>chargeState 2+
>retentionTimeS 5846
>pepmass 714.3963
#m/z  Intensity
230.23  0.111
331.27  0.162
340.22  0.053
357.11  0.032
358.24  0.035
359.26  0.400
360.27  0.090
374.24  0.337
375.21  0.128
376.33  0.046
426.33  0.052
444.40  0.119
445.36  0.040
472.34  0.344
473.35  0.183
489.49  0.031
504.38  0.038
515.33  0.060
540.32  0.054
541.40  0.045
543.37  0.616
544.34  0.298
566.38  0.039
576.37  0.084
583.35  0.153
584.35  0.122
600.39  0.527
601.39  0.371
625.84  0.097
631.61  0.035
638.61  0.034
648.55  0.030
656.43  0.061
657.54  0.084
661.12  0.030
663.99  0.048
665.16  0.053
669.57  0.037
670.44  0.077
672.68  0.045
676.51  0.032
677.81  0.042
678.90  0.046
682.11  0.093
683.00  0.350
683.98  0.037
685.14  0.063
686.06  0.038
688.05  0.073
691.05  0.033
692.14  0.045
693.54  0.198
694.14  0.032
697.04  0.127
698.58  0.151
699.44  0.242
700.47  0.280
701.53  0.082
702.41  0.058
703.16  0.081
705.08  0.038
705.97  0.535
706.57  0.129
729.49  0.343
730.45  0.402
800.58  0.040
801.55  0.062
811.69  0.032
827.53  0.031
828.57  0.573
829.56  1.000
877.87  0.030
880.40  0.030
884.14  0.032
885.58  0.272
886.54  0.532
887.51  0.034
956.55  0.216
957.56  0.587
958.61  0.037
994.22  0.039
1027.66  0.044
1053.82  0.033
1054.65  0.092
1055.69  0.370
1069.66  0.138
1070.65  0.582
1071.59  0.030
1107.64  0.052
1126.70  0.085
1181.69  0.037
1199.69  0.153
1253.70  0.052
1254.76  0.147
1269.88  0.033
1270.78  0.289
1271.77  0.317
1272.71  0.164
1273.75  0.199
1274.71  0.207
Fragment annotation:
ion	m/z
y3	374.24
y5	600.39
y6	699.44
y7	885.58
y8	956.55
y9	1069.66
b1	359.26
b2	472.34
b3	543.37
b4	729.49
b5	828.57
b7	1054.65
b9	1253.70
y5-NH3	583.35
b8-H2O	1107.64
a1	331.27
a2	444.40
a3	515.33
a5	800.58
b1 isotope	360.27
b3 isotope	544.34
Peptide: (tmt)-ELAWVPEAQR
Estimated probability: 99%
Chemical formula: C62[13C]4H103N16[15N]O18
Monoisotopic mass: 1426.7772 Da
Mass error: +0.6 ppm
Matched intensity: 33%
Precursor neutral mass: 1426.778 Da
Residues whose order the peaks leave open: P6-E7, A8-Q9

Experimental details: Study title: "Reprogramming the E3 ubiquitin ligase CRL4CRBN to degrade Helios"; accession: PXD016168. The sample analysed here came from Homo sapiens. Sample conditions: run type: fraction series; strain: Jurkat; material: cells; health: T-cell acute lymphoblastic leukemia cell line; time: 4 hours; tmt channels: vehicle (DMSO) x3, ALV1 1 µM, ALV2 1 µM; fraction: 14. The protease used was trypsin. Fragmentation by CID; spectra measured on Orbitrap Fusion Lumos. Fragment m/z values are accurate only to about 0.5.